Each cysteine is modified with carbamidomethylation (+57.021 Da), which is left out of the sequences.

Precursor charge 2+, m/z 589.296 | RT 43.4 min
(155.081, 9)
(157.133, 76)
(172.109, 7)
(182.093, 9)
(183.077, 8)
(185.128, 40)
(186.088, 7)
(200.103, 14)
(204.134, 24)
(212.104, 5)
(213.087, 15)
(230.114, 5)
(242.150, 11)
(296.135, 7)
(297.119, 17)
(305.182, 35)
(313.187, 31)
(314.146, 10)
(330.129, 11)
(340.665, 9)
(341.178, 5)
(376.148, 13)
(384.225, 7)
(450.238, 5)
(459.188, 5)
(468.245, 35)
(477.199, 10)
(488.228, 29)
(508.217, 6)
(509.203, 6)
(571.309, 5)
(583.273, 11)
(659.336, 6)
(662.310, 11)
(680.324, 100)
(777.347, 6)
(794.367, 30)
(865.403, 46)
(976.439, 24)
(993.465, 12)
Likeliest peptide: ALQANPDYTGK
Reliability: 0.99
Molecular formula: C51H80N14O18
Intensity explained: 86%
Cleavages seen: 8 of 10
Protein: Poly(A) polymerase I (pcnB, Q9HV72)
Residues the ladder does not order: A1-L2, G10-K11
Ions assigned: 157.133 a2, 172.109 QA-CO internal, 185.128 b2, 186.088 AN internal, 200.103 QA internal, 204.134 y2, 212.104 NP internal, 213.087 PD internal, 242.150 LQ internal, 305.182 y3, 313.187 b3, 314.146 QAN internal, 340.665 y6^2+, 376.148 PDY internal, 384.225 b4, 450.238 y4-H2O, 468.245 y4, 477.199 PDYT internal, 488.228 y9-H2O^2+, 583.273 y5, 662.310 y6-H2O, 680.324 y6, 777.347 y7-NH3, 794.367 y7, 865.403 y8, 976.439 y9-NH3, 993.465 y9

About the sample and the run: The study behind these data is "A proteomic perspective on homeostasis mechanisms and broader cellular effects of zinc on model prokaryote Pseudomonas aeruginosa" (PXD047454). Species: Pseudomonas aeruginosa PAO1. Protein cleavage by trypsin. For these measurements the instrument was Q Exactive.